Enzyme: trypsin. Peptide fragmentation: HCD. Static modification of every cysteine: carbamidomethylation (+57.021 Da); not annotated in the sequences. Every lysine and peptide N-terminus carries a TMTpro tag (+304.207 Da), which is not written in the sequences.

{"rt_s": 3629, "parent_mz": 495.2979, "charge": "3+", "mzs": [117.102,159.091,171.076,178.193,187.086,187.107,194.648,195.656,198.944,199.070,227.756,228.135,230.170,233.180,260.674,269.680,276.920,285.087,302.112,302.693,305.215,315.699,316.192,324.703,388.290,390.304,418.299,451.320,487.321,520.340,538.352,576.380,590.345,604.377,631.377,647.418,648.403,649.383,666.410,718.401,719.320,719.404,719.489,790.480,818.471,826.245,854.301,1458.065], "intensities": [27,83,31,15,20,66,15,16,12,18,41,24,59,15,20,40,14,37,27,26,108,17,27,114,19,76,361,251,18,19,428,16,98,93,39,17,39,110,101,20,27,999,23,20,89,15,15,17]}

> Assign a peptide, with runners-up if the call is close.
LWDVQSK
Probability: 99%

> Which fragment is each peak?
{"Imm-W": 159.091, "int VQ": 228.135, "y2-H2O++": 260.674, "y2++": 269.680, "int WD": 302.112, "cleaved tag": 305.215, "y3-H2O++": 324.703, "a1": 390.304, "b1": 418.299, "y1": 451.320, "y2-H2O": 520.340, "y2": 538.352, "a2": 576.380, "b2": 604.377, "y3-H2O": 648.403, "y3-NH3": 649.383, "y3": 666.410, "b3": 719.404, "a4": 790.480, "b4": 818.471}

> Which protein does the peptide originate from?
WD repeat-containing protein 18 (WDR18, Q9BV38), residues 295 to 301.

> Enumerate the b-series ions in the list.
b1, b2, b3 and b4.